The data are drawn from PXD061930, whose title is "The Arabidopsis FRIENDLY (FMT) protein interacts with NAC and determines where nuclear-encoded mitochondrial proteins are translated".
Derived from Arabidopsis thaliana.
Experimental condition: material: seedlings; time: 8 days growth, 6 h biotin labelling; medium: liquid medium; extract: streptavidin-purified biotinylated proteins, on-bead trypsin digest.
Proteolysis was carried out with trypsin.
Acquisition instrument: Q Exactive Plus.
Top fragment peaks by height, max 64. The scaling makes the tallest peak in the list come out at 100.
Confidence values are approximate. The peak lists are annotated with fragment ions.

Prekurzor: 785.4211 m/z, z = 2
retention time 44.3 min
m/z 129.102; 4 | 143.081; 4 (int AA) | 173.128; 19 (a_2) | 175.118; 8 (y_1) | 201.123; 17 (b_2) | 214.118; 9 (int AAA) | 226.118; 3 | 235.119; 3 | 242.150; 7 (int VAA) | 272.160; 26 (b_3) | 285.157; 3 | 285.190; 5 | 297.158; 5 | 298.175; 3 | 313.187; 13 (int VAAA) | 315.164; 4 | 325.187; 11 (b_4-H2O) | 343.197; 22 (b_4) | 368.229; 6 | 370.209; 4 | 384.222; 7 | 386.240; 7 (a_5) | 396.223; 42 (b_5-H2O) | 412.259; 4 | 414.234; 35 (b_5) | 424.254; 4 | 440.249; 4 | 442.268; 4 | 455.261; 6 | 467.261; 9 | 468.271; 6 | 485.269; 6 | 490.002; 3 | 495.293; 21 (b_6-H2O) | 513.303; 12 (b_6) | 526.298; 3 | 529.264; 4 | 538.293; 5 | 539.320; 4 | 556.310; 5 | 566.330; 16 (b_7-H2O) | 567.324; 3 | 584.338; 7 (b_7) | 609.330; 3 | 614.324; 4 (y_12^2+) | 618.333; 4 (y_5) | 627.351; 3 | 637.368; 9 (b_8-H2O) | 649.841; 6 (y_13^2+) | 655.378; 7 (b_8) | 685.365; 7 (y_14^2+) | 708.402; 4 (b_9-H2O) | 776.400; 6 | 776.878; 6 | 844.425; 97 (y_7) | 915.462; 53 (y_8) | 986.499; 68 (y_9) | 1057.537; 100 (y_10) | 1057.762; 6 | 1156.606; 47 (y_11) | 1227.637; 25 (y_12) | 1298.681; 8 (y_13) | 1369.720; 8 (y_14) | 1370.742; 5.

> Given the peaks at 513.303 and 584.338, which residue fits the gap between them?
The observed gap, 71.035, agrees with the residue mass of alanine (A), 71.037.

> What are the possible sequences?
TVAAAVAAAPENSNKR
Certainty: confident

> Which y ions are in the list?
y1, y5, y7, y8, y9, y10, y11, y12, y13 and y14.

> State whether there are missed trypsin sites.
The enzyme failed to cut after K15, giving a count of 1.

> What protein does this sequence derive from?
Pectinesterase/pectinesterase inhibitor 3 (PME3, O49006), residues 294 to 309 (other genes whose proteins hold it: 4).